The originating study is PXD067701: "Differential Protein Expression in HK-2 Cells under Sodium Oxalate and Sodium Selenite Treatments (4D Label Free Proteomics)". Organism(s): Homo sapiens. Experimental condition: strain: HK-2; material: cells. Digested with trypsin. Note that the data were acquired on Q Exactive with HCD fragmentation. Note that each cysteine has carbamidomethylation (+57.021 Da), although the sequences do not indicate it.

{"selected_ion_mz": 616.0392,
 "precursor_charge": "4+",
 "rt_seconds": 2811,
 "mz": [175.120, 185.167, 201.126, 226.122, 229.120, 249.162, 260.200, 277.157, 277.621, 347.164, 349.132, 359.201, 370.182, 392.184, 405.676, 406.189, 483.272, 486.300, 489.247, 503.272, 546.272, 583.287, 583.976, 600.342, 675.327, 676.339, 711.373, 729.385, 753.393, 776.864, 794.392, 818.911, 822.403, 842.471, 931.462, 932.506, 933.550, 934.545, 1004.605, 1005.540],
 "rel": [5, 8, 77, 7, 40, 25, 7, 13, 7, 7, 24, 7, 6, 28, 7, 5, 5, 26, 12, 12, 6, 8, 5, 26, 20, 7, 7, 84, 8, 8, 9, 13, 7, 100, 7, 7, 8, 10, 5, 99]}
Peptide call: HFCHDLVSLCNFHNYDNLR (confidence 0.55); alternatively something else (confidence 0.45)
Interpreted peaks: {"175.120": "y1", "349.132": "b5^2+", "405.676": "b6^2+", "546.272": "b9-H2O^2+", "776.864": "y12^2+", "794.392": "y6", "931.462": "y7"}